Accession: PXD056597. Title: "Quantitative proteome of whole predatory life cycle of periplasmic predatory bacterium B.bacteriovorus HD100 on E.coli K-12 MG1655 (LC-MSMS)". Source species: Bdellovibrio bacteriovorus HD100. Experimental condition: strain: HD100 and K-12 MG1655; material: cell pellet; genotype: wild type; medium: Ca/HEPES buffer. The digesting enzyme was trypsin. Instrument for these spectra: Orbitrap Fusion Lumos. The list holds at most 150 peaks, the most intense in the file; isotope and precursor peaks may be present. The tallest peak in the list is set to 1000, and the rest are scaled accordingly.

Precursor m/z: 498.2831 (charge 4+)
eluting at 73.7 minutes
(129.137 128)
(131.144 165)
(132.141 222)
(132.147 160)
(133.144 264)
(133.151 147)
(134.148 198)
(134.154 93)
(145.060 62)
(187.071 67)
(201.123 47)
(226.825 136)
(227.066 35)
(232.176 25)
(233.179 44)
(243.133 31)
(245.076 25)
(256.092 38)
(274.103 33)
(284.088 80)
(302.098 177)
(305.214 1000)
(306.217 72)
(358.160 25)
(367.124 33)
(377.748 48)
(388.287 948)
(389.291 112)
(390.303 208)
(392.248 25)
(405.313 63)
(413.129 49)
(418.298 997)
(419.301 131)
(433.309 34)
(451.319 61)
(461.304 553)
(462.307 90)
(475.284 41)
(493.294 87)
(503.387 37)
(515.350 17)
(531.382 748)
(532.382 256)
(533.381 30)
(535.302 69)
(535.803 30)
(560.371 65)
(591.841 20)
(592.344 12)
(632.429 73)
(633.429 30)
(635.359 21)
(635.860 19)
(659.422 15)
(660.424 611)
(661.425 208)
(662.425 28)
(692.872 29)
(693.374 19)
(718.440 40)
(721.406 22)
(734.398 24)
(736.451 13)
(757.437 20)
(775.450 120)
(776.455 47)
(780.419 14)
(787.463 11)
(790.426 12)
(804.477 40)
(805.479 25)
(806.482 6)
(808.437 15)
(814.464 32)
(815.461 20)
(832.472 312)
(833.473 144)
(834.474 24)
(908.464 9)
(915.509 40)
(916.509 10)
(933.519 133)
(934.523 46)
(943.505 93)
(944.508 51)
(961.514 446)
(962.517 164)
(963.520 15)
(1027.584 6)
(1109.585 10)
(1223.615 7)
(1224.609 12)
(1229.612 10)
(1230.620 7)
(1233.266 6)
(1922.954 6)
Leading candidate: [+304.2071]-STLDSLEADFRK[+304.2071] 0.90
Backbone bonds with an ion: 8 of 11
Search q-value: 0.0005
From protein: Probable acyl-CoA dehydrogenase (Bd2924, Q6MJ59)
Protein positions: 339-350
Stretches of unproven order: E7-D9, F10-R11
Ion assignments:
451.319: y1
377.748: y3^2
535.302: y6^2
591.841: y7^2
635.359: y8^2
692.872: y9^2
392.248: b1
493.294: b2
721.406: b4
808.437: b5
433.309: y1-H2O
475.284: b2-H2O
790.426: b5-H2O
305.214: tag ion
129.137: reporter ion
131.144: reporter ion
132.141: reporter ion
132.147: reporter ion
133.144: reporter ion
133.151: reporter ion
134.148: reporter ion
134.154: reporter ion
306.217: tag ion 13C
535.803: y6^2 13C
592.344: y7^2 13C
635.860: y8^2 13C
693.374: y9^2 13C